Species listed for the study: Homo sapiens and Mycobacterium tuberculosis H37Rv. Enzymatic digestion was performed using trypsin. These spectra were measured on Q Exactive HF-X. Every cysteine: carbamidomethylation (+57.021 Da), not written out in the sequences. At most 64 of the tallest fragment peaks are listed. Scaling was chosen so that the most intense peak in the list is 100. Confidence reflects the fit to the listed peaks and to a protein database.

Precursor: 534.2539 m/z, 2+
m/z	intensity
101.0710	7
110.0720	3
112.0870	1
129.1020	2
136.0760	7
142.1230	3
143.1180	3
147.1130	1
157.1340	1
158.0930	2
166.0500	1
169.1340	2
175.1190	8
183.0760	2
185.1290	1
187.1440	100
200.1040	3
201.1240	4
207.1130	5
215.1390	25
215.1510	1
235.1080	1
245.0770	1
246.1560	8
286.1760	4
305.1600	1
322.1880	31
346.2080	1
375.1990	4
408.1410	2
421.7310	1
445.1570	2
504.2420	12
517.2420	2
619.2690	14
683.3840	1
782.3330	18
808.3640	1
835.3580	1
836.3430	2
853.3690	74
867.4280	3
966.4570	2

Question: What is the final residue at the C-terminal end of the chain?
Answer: Arginine, written R.

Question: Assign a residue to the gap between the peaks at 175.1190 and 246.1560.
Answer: The distance between the peaks is 71.0370, which fits the residue mass of alanine (A), 71.0371.

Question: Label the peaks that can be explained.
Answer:
y1 +R 175.1190
y2 +A 246.1560
y3 +E 375.1990
y4 +E 504.2420
y5 +D 619.2690
y6 +Y 782.3330
y7 +A 853.3690
y8 +I 966.4570
b2 +TI 215.1390
b3 +A 286.1760
y1-NH3 158.0930
y7-H2O 835.3580
y7-NH3 836.3430
a2 187.1440
int(IA-CO) 157.1340
int(IA) 185.1290
int(AY-CO) 207.1130
int(AY) 235.1080
int(DE) 245.0770
int(YDE) 408.1410
int(DEEA) 445.1570
imm. R-NH3 112.0870
imm. Y 136.0760

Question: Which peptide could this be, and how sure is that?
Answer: TIAYDEEAR, probability 99%

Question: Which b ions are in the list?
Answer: b2 and b3.

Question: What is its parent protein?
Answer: Chaperonin GroEL 2 (groEL2, P9WPE7, Mycobacterium tuberculosis), residues 4 to 12.

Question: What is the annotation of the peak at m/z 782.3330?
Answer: What appears at m/z 782.3330 is y6, namely the last 6 residues (YDEEAR), charge 1+.